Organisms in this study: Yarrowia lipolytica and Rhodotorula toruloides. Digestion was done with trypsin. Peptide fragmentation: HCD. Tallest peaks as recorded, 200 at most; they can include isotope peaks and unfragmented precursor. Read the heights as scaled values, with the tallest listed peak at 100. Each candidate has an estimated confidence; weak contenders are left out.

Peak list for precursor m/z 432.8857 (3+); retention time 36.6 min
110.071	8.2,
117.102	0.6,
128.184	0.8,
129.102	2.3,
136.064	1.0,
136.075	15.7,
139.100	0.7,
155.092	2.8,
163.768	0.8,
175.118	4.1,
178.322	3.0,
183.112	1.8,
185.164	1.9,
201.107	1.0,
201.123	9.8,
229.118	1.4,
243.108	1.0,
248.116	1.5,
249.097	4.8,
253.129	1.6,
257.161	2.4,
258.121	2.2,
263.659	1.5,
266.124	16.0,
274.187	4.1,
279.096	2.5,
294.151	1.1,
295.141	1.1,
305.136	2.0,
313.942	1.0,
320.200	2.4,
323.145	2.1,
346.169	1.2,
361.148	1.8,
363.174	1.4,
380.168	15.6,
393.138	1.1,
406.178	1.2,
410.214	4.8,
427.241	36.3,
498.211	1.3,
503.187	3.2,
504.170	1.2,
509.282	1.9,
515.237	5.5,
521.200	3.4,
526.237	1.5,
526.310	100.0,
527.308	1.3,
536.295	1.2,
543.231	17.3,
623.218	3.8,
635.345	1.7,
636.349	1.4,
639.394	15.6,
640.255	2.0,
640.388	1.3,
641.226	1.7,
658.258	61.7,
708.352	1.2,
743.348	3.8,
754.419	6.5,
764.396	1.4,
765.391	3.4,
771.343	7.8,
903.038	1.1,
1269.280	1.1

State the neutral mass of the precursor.
A neutral mass of 1295.635 Da follows from (m/z − 1.00728) × 3.

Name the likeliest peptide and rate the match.
HQGGYDIVH[Oxidation]VR (prob. 90%)

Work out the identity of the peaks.
110.071 (H immonium), 136.075 (Y immonium), 175.118 (y1), 201.123 (internal DI-CO), 229.118 (internal DI), 243.108 (internal QGG), 248.116 (b2-H2O), 249.097 (b2-NH3), 253.129 (internal VH[Oxidation]), 257.161 (y2-NH3), 263.659 (y4++), 266.124 (b2), 274.187 (y2), 279.096 (internal YD), 305.136 (b3-H2O), 320.200 (y5++), 323.145 (b3), 380.168 (b4), 393.138 (internal GGYD), 410.214 (y3-NH3), 427.241 (y3), 509.282 (y4-NH3), 515.237 (a5), 526.310 (y4), 527.308 (y4 isotope), 543.231 (b5), 639.394 (y5), 641.226 (b6-NH3), 658.258 (b6), 743.348 (a7), 754.419 (y6), 771.343 (b7)

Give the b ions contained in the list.
b2, b3, b4, b5, b6 and b7.

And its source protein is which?
40S ribosomal protein s4 (Rt10032_c06g2804, A0A511KEJ2, Rhodotorula toruloides), residues 590 to 600 (not unique: other genes encoding it, 3).

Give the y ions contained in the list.
y1, y2, y3, y4, y5 and y6.